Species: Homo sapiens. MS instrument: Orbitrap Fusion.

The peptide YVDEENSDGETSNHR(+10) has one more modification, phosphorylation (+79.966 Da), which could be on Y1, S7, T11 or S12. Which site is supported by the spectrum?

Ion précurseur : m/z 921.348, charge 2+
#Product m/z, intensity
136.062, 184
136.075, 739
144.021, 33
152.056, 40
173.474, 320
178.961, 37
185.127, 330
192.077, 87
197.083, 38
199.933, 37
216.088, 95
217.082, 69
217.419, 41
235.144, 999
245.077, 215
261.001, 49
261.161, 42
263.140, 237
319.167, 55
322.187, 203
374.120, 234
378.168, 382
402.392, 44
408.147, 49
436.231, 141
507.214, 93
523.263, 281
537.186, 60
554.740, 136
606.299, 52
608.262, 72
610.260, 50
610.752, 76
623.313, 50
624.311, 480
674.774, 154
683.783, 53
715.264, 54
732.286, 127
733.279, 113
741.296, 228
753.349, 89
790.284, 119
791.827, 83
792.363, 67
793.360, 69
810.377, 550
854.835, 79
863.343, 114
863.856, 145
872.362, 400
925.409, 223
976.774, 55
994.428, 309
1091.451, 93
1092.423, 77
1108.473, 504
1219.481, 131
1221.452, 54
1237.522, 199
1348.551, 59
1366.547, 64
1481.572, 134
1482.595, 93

It sits on S7: YVDEENS(ph)DGETSNHR(+10). Supporting ion data: y5 at 624.311, y7 at 810.377 and y8 at 925.409. Fit: S7, not T11. S7, not S12, is consistent with y4 at 523.263, y5 at 624.311 and y7 at 810.377. S7, not Y1, is consistent with b2 at 263.140, b3 at 378.168 and y13²⁺ at 790.284.

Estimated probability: 0.99
Assignments:
- y1, 185.13
- y2, 322.19
- y3, 436.23
- y4, 523.26
- y5, 624.31
- y6, 753.35
- y7, 810.38
- y8, 925.41
- y13²⁺, 790.28
- b2, 263.14
- b3, 378.17
- b4, 507.21
- y5-H2O, 606.30
- y7-H2O, 792.36
- y7-NH3, 793.36
- y9-H3PO4, 994.43
- y10-H3PO4, 1108.47
- y10-H3PO4²⁺, 554.74
- y11-H3PO4, 1237.52
- y12-H3PO4, 1366.55
- y12-H3PO4²⁺, 683.78
- y13-H3PO4, 1481.57
- y13-H3PO4²⁺, 741.30
- b6-H2O, 732.29
- b6-NH3, 733.28
- b11-H3PO4, 1221.45
- a2, 235.14
- prec-H3PO4²⁺, 872.36
- int(DE-CO), 217.08
- int(DE), 245.08
- int(DEE), 374.12
- immonium Y, 136.08
- y13-H3PO4 iso1, 1482.60